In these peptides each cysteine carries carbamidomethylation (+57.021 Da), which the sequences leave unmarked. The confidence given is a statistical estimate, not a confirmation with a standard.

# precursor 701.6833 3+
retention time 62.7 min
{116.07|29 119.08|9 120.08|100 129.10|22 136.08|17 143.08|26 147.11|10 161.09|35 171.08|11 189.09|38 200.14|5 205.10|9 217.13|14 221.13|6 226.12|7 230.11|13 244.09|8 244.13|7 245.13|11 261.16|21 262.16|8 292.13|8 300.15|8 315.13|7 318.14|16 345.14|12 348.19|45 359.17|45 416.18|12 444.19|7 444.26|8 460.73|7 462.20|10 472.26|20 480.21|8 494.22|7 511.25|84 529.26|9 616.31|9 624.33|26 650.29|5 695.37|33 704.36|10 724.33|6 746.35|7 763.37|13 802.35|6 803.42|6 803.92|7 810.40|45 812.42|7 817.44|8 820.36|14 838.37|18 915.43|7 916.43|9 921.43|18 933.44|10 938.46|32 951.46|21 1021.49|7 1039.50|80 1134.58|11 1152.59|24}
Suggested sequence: STFGSPFNLLTQDAIYSNK
Certainty: confident
Mods: none; Mass error: -1.9 ppm; Intensity explained: 84%; Backbone bonds with an ion: 14 of 18; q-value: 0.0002; Source protein: (rape) hypothetical protein (BnaA01g24560D, A0A078H9R3); Protein positions: 270-288; Protein's organism: Brassica napus
Explained peaks:
147.11,y1
261.16,y2
348.19,y3
511.25,y4
624.33,y5
695.37,y6
810.40,y7
938.46,y8
1039.50,y9
1152.59,y10
812.42,y14^2+
189.09,b2
480.21,b5
724.33,b7
838.37,b8
951.46,b9
129.10,y1-18
244.13,y2-17
494.22,y4-17
921.43,y8-17
460.73,y8-18^2+
1021.49,y9-18
1134.58,y10-18
803.42,y14-18^2+
171.08,b2-18
318.14,b3-18
462.20,b5-18
820.36,b8-18
933.44,b9-18
161.09,a2
205.10,int. FG
217.13,int. PF-28
230.11,int. TQ
244.09,int. QD
245.13,int. PF
292.13,int. FGS
300.15,int. DAI
315.13,int. QDA
345.14,int. TQD
359.17,int. PFN
416.18,int. TQDA
472.26,int. PFNL
120.08,Imm-F
136.08,Imm-Y
803.92,y14-18^2+ iso1

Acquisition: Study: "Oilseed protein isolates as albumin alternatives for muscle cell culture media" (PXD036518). The proteins underwent trypsin digestion. Acquired on Orbitrap Exploris 480 with HCD.